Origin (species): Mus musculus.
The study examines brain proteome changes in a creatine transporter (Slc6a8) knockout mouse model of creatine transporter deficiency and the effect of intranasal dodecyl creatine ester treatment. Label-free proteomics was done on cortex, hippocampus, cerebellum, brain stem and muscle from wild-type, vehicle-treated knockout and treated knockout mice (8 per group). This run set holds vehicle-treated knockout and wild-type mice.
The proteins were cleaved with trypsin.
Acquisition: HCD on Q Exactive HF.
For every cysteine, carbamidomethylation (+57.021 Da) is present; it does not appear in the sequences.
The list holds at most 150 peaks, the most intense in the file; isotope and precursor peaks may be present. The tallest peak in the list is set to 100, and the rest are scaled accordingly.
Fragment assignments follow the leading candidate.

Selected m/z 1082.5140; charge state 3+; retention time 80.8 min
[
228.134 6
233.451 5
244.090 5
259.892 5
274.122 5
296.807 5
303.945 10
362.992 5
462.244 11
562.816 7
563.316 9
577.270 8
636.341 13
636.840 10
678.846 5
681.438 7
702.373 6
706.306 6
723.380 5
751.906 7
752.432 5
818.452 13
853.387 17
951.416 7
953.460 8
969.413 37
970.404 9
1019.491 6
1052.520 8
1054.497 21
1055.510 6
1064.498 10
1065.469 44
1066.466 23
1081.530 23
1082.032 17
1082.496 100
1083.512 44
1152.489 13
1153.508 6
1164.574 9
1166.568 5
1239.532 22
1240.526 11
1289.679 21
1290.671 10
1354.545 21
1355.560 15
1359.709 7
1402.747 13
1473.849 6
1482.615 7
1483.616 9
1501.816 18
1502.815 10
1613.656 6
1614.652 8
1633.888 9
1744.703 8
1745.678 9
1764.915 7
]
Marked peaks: [(462.244, "y3 +TWR"), (577.270, "y4 +D"), (706.306, "y5 +E"), (853.387, "y6 +F"), (1065.469, "y8 +PD"), (1152.489, "y9 +S"), (1239.532, "y10 +S"), (1354.545, "y11 +D"), (1482.615, "y12 +Q"), (1613.656, "y13 +M"), (1744.703, "y14 +M"), (681.438, "b7"), (1289.679, "b12"), (1402.747, "b13 +L"), (1501.816, "b14 +V"), (970.404, "y16-NH3++"), (636.341, "b12-H2O++"), (244.090, "internal QD"), (636.840, "b12-H2O++ M+1"), (1066.466, "y8 M+1"), (1240.526, "y10 M+1"), (1290.671, "b12 M+1"), (1355.560, "y11 M+1"), (1483.616, "y12 M+1"), (1502.815, "b14 M+1"), (1614.652, "y13 M+1")]
Candidate: RAVLAGIYNTTELVMMQDSSPDFEDTWR
Probability correct: 99%
PTMs: none
Molecular formula: C141H217N37O47S2
Theoretical neutral mass: 3244.5169 Da
Precursor error: +1.0 ppm
Bond coverage: 14 of 27
Organism: Mus musculus
Observed mass: 3244.520 Da